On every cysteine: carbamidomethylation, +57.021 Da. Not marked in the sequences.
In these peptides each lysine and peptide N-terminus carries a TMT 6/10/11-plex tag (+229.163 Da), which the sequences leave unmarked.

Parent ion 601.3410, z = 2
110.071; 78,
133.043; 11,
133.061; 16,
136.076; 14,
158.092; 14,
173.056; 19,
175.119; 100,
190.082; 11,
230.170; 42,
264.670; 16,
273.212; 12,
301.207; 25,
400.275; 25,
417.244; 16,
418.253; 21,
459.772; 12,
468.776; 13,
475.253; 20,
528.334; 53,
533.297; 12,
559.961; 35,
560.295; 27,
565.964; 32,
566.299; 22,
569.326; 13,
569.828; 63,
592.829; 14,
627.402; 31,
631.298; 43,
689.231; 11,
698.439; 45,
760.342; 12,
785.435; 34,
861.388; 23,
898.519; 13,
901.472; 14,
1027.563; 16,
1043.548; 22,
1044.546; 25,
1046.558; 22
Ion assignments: 175.12 y1 +R, 417.24 y3 +IE, 901.47 y7, 301.21 b1 +A, 400.28 b2 +V, 528.33 b3 +Q, 785.44 b5 +QE, 898.52 b6 +I, 1027.56 b7 +E, 158.09 y1-17, 273.21 a1, 592.83 parent-17^2+, 230.17 intact tag
Peptide: AVQQEIER
Conf.: 98%
Alternatives: none
Molecular formula: C48[13C]4H89N14[15N]O17
Precursor mass error: +0.8 ppm
Share of listed intensity explained: 36%
Backbone bonds with an ion: 6 of 7
Protein's organism: Oceanidesulfovibrio marinus

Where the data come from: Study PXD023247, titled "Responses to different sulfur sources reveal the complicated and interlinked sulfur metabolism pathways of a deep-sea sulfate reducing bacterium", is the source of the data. The origin of the sample is Oceanidesulfovibrio marinus. Sample details: run type: fraction series; strain: CS1; material: cells. Digestion of the proteins employed trypsin. Instrument: Q Exactive Plus (fragmentation by HCD).